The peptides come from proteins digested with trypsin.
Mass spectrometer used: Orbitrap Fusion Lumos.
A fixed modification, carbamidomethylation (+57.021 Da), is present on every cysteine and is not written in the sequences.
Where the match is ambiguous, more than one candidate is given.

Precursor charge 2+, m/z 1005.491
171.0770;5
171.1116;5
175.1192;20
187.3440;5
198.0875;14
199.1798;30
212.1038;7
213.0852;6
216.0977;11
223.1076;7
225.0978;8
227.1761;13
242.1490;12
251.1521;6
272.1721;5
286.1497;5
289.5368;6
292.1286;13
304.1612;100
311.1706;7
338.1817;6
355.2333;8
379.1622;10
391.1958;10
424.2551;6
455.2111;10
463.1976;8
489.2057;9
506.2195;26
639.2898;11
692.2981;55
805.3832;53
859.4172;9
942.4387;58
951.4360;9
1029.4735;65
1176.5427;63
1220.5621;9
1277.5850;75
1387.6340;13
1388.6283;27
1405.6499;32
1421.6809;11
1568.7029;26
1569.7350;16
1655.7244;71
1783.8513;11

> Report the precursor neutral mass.
The neutral mass is 2008.967 Da, from (m/z − 1.00728) × 2.

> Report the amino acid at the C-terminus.
Arginine, symbol R.

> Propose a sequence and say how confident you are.
LLQSYQTFSHLWSDER
Posterior probability: 99%

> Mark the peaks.
175.1192 is y1; 198.0875 is int. QS-H2O; 199.1798 is a2; 216.0977 is int. QS; 225.0978 is int. SH; 227.1761 is b2; 242.1490 is int. LQ; 251.1521 is int. HL; 286.1497 is y2-H2O; 292.1286 is int. YQ; 304.1612 is y2; 338.1817 is int. SHL; 355.2333 is b3; 379.1622 is int. QSY; 424.2551 is b4-H2O; 506.2195 is y4; 639.2898 is y10^2; 692.2981 is y5; 805.3832 is y6; 942.4387 is y7; 1029.4735 is y8; 1176.5427 is y9; 1277.5850 is y10; 1387.6340 is y11-H2O; 1388.6283 is y11-NH3; 1405.6499 is y11; 1568.7029 is y12; 1655.7244 is y13

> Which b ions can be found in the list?
b2 and b3.